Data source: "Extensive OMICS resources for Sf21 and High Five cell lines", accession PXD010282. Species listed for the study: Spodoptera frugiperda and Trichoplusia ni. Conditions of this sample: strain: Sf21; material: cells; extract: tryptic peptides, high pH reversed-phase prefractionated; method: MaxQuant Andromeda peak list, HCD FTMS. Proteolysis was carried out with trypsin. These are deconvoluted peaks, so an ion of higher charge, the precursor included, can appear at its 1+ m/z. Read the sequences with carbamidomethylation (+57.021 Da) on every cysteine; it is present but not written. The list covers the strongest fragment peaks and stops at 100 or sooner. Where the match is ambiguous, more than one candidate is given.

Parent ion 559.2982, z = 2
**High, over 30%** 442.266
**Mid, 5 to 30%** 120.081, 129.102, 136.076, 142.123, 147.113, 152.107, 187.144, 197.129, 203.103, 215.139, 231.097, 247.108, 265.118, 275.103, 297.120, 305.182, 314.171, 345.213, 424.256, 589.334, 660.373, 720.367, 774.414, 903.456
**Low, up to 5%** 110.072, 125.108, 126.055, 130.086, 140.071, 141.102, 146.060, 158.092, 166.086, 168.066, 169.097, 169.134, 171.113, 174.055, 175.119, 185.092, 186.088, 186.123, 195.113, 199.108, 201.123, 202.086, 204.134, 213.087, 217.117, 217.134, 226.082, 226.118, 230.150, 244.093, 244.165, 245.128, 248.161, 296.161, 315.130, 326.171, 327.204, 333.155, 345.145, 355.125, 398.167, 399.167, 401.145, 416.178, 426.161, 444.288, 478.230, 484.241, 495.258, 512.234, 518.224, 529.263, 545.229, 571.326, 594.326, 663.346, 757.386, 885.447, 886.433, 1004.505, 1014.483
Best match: LTENAFPPTK (almost certain, 99%)
Modifications: none; Calculated mass: 1116.5815 Da; Precursor error: +0.3 ppm; Explained intensity: 67%; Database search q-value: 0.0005; Measured neutral mass: 1116.582 Da; Stretches of unproven order: none
Ions assigned:
* 147.113 = y1 +K
* 248.161 = y2 +T
* 345.213 = y3 +P
* 442.266 = y4 +P
* 589.334 = y5 +F
* 660.373 = y6 +A
* 774.414 = y7 +N
* 903.456 = y8 +E
* 1004.505 = y9 +T
* 215.139 = b2 +LT
* 529.263 = b5 +ENA
* 129.102 = y1-H2O
* 130.086 = y1-NH3
* 230.150 = y2-H2O
* 327.204 = y3-H2O
* 424.256 = y4-H2O
* 571.326 = y5-H2O
* 757.386 = y7-NH3
* 885.447 = y8-H2O
* 886.433 = y8-NH3
* 197.129 = b2-H2O
* 326.171 = b3-H2O
* 512.234 = b5-NH3
* 187.144 = a2
* 158.092 = internal NA-CO
* 171.113 = internal PT-CO
* 186.088 = internal NA
* 195.113 = internal PP
* 199.108 = internal PT
* 203.103 = internal TE-CO
* 213.087 = internal TE-H2O
* 217.134 = internal FP-CO
* 226.082 = internal EN-H2O
* 231.097 = internal TE
* 244.093 = internal EN
* 245.128 = internal FP
* 296.161 = internal PPT
* 297.120 = internal ENA-H2O
* 315.130 = internal ENA
* 333.155 = internal NAF
* 416.178 = internal TENA
* 120.081 = imm F